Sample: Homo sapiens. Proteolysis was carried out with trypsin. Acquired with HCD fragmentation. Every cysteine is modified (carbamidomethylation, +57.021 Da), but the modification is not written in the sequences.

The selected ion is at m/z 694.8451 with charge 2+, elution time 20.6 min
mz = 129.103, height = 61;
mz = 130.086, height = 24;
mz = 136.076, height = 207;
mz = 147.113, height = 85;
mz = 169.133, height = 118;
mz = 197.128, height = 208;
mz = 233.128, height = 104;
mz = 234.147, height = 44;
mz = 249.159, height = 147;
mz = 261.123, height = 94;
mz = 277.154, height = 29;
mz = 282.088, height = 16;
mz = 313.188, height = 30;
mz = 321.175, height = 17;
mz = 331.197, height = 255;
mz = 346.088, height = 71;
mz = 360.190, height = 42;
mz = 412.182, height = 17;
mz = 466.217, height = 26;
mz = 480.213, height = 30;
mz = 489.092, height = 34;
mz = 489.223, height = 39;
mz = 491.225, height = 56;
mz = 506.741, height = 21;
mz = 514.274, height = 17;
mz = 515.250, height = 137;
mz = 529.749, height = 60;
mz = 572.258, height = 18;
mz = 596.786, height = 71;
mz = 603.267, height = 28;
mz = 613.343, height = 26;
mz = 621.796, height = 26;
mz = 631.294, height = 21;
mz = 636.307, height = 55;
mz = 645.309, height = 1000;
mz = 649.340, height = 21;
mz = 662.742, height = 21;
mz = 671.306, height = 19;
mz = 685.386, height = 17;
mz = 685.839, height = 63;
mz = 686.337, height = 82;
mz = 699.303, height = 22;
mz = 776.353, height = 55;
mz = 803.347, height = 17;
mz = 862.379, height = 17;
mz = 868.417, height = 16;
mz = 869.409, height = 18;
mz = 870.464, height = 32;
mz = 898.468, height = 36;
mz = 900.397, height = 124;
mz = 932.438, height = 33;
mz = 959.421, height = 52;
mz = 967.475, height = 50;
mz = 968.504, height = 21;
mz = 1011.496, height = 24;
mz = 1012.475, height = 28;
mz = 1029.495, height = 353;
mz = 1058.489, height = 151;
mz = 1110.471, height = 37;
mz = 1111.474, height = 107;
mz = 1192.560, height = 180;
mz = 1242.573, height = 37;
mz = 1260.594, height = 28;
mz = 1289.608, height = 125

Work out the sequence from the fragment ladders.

Precursor m/z 694.8451 at 2+ works out to 1387.676 Da neutral mass.

y ions, from the C-terminus, starting at water plus a proton (19.018):
y1 147.113: +128.095 = K
y2 234.147: +87.034 = S
y3 331.197: +97.050 = P
y4 491.225: +160.028 = C(+57.02)
y 776.353: +285.128 = possibly E + R, or V + W (order not shown)
y 932.438: +156.085 = R
y 1029.495: +97.057 = P
y 1192.560: +163.065 = Y
y 1289.608: +97.048 = P
Last y ion to MH+: 99.07 = V

b ladder, starting at 1.007 for a proton, read from the N-terminus:
b2 197.128: +196.121 = possibly P + V (order not shown)
b3 360.190: +163.062 = Y
b5 613.343: +253.153 = possibly P + R (order not shown)
b 898.468: +285.125 = possibly E + R (order not shown)
b 1058.489: +160.021 = C(+57.02)
b 1242.573: +184.084 = possibly P + S (order not shown)
Gap from the last b ion to MH+ - H2O: 128.10 = K

The steps fix VPYPR[gap 285.125]CPSK, where a mass stands for residues that they leave open.

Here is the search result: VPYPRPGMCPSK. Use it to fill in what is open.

285.125: PGM, 285.115 by calculation
Whole peptide: calculated 1387.674 Da, measured 1387.676.

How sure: high
Fragment ions:
| m/z | ion |
|---|---|
| 129.103 | y1-H2O |
| 130.086 | y1-NH3 |
| 136.076 | imm Y |
| 147.113 | y1 |
| 169.133 | a2 |
| 197.128 | b2 |
| 233.128 | int. PY-CO |
| 234.147 | y2 |
| 261.123 | int. PY |
| 313.188 | y3-H2O |
| 331.197 | y3 |
| 360.190 | b3 |
| 491.225 | y4 |
| 506.741 | y9-NH3++ |
| 514.274 | int. PYPR |
| 515.250 | y9++ |
| 529.749 | b9++ |
| 596.786 | y10++ |
| 613.343 | b5 |
| 621.796 | b11++ |
| 636.307 | y11-H2O++ |
| 645.309 | y11++ |
| 685.839 | precursor-H2O++ |
| 686.337 | precursor-NH3++ |
| 699.303 | int. PRPGMC |
| 776.353 | y7 |
| 870.464 | a8 |
| 898.468 | b8 |
| 932.438 | y8 |
| 1011.496 | y9-H2O |
| 1012.475 | y9-NH3 |
| 1029.495 | y9 |
| 1058.489 | b9 |
| 1192.560 | y10 |
| 1242.573 | b11 |
| 1289.608 | y11 |